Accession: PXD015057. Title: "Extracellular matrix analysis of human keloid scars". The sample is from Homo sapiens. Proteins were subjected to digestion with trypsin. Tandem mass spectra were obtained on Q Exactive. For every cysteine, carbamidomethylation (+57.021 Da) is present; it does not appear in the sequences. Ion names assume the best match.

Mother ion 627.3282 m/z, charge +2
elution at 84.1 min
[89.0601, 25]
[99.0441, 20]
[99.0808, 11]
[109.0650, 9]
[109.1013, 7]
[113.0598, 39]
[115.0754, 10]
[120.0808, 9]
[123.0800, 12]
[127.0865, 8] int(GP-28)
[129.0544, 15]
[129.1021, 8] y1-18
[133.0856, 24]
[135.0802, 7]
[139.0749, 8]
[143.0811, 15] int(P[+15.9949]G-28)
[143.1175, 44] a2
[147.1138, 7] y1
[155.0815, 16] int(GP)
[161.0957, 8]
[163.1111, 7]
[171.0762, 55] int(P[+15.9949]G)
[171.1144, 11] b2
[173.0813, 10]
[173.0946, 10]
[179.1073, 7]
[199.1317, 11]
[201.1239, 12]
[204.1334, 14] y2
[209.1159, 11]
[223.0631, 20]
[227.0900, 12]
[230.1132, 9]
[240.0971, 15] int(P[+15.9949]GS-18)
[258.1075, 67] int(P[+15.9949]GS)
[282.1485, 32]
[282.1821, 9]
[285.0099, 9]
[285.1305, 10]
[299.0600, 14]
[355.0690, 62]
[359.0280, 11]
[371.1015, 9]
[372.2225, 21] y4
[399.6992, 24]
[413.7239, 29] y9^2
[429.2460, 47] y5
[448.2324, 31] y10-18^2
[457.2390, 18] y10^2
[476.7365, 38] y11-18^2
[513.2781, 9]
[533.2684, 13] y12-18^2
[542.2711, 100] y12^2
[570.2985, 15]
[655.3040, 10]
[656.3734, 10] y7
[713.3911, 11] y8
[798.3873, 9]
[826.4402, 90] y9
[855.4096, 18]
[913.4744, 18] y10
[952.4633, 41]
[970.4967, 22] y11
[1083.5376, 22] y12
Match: GLP[+15.9949]GSP[+15.9949]GNIGPAGK 90%
Modified residues: oxidation on P3 and oxidation on P6
Formula: C53H88N16O19
Calculated mass: 1252.6412 Da
Mass error: +0.5 ppm
Intensity explained: 55%
Backbone bonds with an ion: 10 of 13
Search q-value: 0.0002
From protein: Collagen alpha-2(I) chain (COL1A2, P08123)
Position in protein: 451-464
Taxon: Homo sapiens